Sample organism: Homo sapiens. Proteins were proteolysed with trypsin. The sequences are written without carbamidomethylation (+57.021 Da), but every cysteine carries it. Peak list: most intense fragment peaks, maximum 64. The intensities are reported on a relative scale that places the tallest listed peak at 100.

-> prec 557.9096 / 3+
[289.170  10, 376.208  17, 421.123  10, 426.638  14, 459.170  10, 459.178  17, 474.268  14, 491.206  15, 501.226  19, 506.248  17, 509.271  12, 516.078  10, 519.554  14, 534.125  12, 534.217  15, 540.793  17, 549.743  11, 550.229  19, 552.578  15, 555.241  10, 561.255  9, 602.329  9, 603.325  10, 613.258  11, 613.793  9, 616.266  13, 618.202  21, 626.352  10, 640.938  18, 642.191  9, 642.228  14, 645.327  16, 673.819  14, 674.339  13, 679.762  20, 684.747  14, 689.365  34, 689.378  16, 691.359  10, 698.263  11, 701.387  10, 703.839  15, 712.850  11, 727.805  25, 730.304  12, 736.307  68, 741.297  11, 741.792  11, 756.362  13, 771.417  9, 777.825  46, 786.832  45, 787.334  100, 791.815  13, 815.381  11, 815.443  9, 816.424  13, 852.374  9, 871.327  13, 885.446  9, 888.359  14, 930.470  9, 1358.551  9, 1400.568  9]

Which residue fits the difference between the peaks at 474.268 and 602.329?
The spacing of 128.061 matches glutamine (Q), whose residue mass is 128.059.

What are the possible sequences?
{"VTLY(ph)ECHSQGEIR": "99%"}

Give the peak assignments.
y4+ 474.27, y11+++ 491.21, y9-NH3++ 549.74, y5+ 602.33, y10++ 679.76, y6+ 689.37, y11++ 736.31, y12-H2O++ 777.83, y12++ 786.83